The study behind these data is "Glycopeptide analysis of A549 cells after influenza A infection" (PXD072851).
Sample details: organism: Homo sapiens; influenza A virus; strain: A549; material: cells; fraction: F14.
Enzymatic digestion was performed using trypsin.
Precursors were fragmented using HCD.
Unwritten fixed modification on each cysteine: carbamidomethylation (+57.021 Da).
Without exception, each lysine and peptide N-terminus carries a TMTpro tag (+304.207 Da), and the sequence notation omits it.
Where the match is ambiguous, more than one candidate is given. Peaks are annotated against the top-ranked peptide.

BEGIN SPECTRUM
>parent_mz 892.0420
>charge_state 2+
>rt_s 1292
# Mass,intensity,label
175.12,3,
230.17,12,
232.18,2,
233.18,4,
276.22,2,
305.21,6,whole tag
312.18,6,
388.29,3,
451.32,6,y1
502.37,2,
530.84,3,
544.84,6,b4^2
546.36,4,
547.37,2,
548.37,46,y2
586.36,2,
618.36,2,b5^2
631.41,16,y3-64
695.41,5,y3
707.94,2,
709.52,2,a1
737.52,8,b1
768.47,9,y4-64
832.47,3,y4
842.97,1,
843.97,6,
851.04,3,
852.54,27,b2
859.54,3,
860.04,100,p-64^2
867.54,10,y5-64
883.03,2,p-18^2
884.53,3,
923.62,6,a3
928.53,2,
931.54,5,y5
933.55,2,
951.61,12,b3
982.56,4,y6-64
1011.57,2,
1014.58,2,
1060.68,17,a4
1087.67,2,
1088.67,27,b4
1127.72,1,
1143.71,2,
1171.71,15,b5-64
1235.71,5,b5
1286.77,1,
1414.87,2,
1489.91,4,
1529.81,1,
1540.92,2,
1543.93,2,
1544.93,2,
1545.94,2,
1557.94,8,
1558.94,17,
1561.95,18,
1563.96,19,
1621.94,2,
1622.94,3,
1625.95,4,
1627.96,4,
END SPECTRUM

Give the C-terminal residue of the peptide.
Residue: lysine (K).

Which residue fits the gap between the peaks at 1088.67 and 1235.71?
The residue mass of methionine (M) with oxidation is 147.04, which matches the gap of 147.04.

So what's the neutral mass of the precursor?
1782.069 Da, i.e. (m/z − 1.00728) × 2.

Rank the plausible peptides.
KDVHM[Oxidation]PK
Assignment confidence: very high, 99%
Alternative assignments: none in contention

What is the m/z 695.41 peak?
You are looking at y3 at m/z 695.41, which corresponds to the last 3 residues (MPK), charge 1+.

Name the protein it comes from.
Putative ribosomal protein eS10-like (RPS10P5, Q9NQ39, Homo sapiens), residues 25 to 31; the same sequence is also encoded elsewhere (other genes: 1).

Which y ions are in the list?
y1, y2, y3, y4 and y5.

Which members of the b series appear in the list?
b1, b2, b3, b4 and b5.